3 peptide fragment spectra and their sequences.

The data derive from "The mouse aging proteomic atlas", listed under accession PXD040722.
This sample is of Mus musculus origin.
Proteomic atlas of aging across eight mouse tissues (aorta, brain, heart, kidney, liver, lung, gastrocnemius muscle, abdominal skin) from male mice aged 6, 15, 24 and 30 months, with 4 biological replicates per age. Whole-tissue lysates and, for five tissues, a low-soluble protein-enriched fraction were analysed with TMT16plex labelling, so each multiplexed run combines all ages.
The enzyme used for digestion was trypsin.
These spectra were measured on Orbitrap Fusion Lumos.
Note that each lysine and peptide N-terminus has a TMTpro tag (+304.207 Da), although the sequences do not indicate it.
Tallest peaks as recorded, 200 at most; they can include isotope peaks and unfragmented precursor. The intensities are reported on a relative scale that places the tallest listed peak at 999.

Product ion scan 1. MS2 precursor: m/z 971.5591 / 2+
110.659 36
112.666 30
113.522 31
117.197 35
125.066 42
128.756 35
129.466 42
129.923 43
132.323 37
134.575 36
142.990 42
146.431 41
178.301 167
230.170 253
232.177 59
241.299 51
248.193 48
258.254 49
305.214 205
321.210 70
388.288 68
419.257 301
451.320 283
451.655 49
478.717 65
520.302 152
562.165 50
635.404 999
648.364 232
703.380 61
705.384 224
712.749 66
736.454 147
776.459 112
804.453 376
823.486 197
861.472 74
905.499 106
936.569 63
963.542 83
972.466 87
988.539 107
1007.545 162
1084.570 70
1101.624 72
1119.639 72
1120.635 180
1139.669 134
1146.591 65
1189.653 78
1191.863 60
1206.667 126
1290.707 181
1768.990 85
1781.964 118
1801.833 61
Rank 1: NTQGVTTISTPSK 99%
PTMs: only the fixed ones; Bond coverage: 11 of 12; Neutral mass: 1941.104 Da
Peak labels: tag ion = 305.214, b1 = 419.257, y1 = 451.320, b2 = 520.302, y3 = 635.404, b3 = 648.364, b4 = 705.384, y4 = 736.454, a5 = 776.459, b5 = 804.453, y5 = 823.486, b6 = 905.499, y6 = 936.569, b7-H2O = 988.539, b8-H2O = 1101.624, b8 = 1119.639, b9 = 1206.667

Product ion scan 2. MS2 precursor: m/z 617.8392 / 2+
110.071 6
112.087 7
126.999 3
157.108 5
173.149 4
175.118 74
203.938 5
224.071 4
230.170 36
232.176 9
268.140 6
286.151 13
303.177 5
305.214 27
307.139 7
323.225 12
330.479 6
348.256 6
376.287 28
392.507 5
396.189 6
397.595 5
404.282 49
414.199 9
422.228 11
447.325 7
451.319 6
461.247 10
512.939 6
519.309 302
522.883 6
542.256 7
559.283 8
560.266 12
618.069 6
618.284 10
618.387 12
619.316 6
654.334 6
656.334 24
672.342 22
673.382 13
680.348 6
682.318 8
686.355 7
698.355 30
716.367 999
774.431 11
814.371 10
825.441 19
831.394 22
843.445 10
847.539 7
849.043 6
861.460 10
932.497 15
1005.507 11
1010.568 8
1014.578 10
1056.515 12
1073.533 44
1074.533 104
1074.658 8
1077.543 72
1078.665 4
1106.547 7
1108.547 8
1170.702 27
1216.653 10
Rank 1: VDPGTSAQR 99%
PTMs: only the fixed ones; Bond coverage: 7 of 8; Neutral mass: 1233.664 Da
Peak labels: imm(R-NH3) = 112.087, y1-H2O = 157.108, y1 = 175.118, y2-NH3 = 286.151, y2 = 303.177, tag ion = 305.214, a1 = 376.287, b1 = 404.282, int(PGTSA) = 414.199, y4 = 461.247, b2 = 519.309, int(PGTSAQ) = 542.256, b4 = 673.382, y7-H2O = 698.355, y7 = 716.367, b5 = 774.431, y8-NH3 = 814.371, y8 = 831.394, b6-H2O = 843.445, b6 = 861.460, b7 = 932.497

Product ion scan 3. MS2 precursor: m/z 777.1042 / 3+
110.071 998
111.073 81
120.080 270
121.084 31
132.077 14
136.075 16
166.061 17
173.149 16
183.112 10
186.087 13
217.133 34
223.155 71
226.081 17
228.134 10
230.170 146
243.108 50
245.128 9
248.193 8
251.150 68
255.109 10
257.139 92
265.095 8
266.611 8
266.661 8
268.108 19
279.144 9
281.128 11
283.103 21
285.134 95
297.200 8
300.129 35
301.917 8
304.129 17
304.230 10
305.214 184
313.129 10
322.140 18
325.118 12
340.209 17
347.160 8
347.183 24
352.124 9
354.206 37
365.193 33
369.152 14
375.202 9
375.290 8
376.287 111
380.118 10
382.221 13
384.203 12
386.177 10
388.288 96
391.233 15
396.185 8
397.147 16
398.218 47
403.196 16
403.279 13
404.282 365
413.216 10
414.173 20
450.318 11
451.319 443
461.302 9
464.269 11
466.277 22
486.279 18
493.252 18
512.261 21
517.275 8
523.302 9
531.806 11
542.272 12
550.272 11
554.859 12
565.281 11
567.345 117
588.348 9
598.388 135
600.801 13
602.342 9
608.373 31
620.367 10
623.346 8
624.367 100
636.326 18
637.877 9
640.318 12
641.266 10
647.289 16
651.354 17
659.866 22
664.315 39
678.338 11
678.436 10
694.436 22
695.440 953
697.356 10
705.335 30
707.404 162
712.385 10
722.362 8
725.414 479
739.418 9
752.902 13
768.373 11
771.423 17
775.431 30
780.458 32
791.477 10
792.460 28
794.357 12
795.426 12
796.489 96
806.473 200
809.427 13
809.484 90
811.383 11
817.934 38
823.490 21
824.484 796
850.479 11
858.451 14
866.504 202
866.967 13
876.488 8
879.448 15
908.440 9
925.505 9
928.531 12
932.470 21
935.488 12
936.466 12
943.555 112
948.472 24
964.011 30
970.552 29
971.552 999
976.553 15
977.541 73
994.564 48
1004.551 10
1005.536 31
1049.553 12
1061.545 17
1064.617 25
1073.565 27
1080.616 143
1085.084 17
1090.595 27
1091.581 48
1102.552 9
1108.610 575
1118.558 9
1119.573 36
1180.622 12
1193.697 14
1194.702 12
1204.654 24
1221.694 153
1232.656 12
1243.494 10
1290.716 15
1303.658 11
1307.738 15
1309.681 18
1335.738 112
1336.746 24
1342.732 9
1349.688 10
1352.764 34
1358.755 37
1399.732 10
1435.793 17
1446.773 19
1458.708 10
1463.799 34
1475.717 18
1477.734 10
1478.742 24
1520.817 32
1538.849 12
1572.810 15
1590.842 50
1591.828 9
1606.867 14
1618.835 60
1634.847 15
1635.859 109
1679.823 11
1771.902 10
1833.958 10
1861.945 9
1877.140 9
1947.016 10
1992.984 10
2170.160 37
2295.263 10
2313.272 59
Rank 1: VYGTVFHINQGNPFK 99%
PTMs: only the fixed ones; Bond coverage: 14 of 14; Neutral mass: 2328.291 Da
Peak labels: imm(H) = 110.071, imm(H) M+1 = 111.073, imm(F) = 120.080, imm(F) M+1 = 121.084, imm(Y) = 136.075, int(QG) = 186.087, int(PF-CO) = 217.133, int(HI-CO) = 223.155, int(IN) = 228.134, int(NQ) = 243.108, int(PF) = 245.128, int(HI) = 251.150, int(FH-CO) = 257.139, int(FH) = 285.134, int(NQG) = 300.129, int(YGT-H2O) = 304.129, tag ion = 305.214, int(YGT) = 322.140, int(HIN) = 365.193, a1 = 376.287, int(VFH) = 384.203, int(FHI) = 398.218, b1 = 404.282, int(INQG) = 413.216, int(NQGN) = 414.173, y1 = 451.319, int(HINQ) = 493.252, int(FHIN) = 512.261, b2 = 567.345, y2 = 598.388, b8-H2O++ = 602.342, b3 = 624.367, y3 = 695.440, b4-H2O = 707.404, b4 = 725.414, precursor-NH3+++ = 771.423, y4-H2O = 791.477, y4-NH3 = 792.460, a5 = 796.489, b5-H2O = 806.473, b12-NH3++ = 809.427, y4 = 809.484, b12++ = 817.934, b5 = 824.484, y5 = 866.504, a6 = 943.555, b6 = 971.552, y6-NH3 = 977.541, y6 = 994.564, a7 = 1080.616, b7-H2O = 1090.595, y7-NH3 = 1091.581, b7 = 1108.610, a8 = 1193.697, a8 M+1 = 1194.702, y8-NH3 = 1204.654, b8 = 1221.694, a9 = 1307.738, b9 = 1335.738, b9 M+1 = 1336.746, y9 = 1358.755, a10 = 1435.793, b10-NH3 = 1446.773, b10 = 1463.799, b11 = 1520.817, a12 = 1606.867, b12 = 1634.847, b14-NH3 = 1861.945